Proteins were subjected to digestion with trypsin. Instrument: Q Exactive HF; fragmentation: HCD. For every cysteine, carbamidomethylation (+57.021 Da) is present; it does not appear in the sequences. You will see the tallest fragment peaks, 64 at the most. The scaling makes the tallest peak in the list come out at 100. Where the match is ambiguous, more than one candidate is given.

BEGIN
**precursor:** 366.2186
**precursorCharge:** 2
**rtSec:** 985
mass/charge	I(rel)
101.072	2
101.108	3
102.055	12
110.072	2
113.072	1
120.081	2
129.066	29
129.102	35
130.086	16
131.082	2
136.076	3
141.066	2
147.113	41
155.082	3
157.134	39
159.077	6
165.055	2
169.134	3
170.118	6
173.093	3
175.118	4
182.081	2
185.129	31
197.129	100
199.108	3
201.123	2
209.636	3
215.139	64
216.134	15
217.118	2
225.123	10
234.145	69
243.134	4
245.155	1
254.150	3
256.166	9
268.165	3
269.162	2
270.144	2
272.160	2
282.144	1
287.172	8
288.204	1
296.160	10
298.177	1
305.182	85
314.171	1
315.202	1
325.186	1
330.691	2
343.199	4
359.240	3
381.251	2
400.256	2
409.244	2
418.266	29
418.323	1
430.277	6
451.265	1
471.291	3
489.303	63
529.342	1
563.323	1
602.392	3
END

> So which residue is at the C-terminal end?
It is lysine (K).

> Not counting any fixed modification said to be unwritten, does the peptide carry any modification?
None to report.

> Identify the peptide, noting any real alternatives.
EIALASK
Estimated confidence: 99%
Other candidates: -

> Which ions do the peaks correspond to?
  101.108 Imm-K
  102.055 a1
  129.102 y1-H2O
  130.086 y1-NH3
  131.082 int(AS-CO)
  141.066 int(AS-H2O)
  147.113 y1
  157.134 int(IA-CO)
  159.077 int(AS)
  185.129 int(IA)
  201.123 y4-NH3^2+
  209.636 y4^2+
  215.139 a2
  216.134 y2-H2O
  217.118 y2-NH3
  225.123 b2-H2O
  234.145 y2
  243.134 b2
  245.155 y5^2+
  254.150 int(LAS-H2O)
  256.166 int(ALA)
  272.160 int(LAS)
  287.172 y3-H2O
  296.160 b3-H2O
  305.182 y3
  314.171 b3
  343.199 int(ALAS)
  400.256 y4-H2O
  409.244 b4-H2O
  418.266 y4
  471.291 y5-H2O
  489.303 y5
  602.392 y6

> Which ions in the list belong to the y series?
y1, y2, y3, y4, y5 and y6.

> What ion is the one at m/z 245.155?
mz=245.155; ion=y5^2+; description=the last 5 residues (ALASK), charge 2+

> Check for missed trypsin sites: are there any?
No, none.